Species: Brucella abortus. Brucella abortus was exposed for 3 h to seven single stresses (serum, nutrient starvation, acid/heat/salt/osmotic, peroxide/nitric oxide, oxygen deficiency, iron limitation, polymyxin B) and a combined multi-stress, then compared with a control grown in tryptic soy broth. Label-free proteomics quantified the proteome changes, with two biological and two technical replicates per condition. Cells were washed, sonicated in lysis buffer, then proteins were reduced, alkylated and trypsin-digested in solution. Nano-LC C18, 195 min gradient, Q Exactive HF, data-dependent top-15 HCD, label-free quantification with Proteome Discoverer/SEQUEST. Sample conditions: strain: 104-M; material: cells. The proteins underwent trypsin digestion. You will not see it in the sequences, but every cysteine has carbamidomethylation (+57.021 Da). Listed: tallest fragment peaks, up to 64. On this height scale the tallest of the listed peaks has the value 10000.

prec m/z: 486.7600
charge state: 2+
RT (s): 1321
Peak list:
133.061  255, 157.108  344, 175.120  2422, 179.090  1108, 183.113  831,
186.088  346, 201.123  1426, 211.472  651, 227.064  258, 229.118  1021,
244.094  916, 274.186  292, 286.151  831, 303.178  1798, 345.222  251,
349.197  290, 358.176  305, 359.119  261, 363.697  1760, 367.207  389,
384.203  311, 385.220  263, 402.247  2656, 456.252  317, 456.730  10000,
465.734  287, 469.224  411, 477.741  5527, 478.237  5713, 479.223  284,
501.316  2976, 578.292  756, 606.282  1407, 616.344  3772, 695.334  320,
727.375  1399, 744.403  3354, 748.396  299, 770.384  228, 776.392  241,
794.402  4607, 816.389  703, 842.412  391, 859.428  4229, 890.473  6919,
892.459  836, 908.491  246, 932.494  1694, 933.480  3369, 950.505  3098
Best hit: LDQDVVQR - 99%
Chemical formula: C40H69N13O15; Calculated mass: 971.5036 Da; Mass error: +1.9 ppm; Explained intensity: 36%; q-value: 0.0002; Source protein: BrnA antitoxin family protein (BruAb1_0980, Q57DF1); Location: 75-82; Neutral mass: 971.505 Da; Residues whose order the peaks leave open: none
Assigned peaks: y1 175.120 | y2 303.178 | y3 402.247 | y4 501.316 | y5 616.344 | y6 744.403 | y7 859.428 | b2 229.118 | y1-H2O 157.108 | y2-NH3 286.151 | y3-NH3 385.220 | y6-NH3 727.375 | y6-H2O^2+ 363.697 | a2 201.123 | DQ internal 244.094 | DQD internal 359.119